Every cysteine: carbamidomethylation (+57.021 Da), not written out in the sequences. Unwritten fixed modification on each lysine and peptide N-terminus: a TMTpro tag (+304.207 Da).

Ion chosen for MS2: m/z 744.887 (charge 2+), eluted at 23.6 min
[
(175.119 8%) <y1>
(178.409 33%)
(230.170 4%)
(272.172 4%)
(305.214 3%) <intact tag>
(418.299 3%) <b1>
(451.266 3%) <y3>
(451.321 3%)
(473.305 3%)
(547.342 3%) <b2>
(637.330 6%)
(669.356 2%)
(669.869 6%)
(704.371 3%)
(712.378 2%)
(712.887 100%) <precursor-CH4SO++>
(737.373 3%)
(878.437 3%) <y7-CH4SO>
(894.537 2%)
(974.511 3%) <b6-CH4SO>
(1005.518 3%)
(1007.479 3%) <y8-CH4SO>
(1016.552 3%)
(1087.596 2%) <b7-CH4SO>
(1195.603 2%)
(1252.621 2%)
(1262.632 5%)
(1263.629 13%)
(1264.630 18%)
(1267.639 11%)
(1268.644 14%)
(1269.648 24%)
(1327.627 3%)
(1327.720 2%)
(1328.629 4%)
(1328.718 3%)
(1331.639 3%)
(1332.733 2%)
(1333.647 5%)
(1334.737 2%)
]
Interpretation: LENTM[Oxidation]ELYR
Confidence: high, 90%
PTMs: oxidation on M5
Elemental formula: C58[13C]7H106N14[15N]2O21S
Calculated monoisotopic mass: 1487.7615 Da
Intensity explained: 41%
Backbone bonds with an ion: 4 of 8
Organism: Homo sapiens
Order taken from the database: N3-E6, L7-Y8

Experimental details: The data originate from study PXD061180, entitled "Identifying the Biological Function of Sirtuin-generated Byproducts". Sample organism: Homo sapiens. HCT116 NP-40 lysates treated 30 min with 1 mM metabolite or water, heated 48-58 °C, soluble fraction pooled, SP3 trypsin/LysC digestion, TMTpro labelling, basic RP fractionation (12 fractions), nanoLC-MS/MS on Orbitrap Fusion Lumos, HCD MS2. The sample: strain: HCT116; material: cell lysate; extract: soluble fraction after 48-58 °C heat gradient; multiplexed treatments: water control, O-acetyl-ADP-ribose, ADP-ribose, nicotinamide, NAD, AMP (1 mM each). Proteins were cut into peptides with trypsin. The spectra come from Orbitrap Fusion Lumos, and fragmentation was by HCD.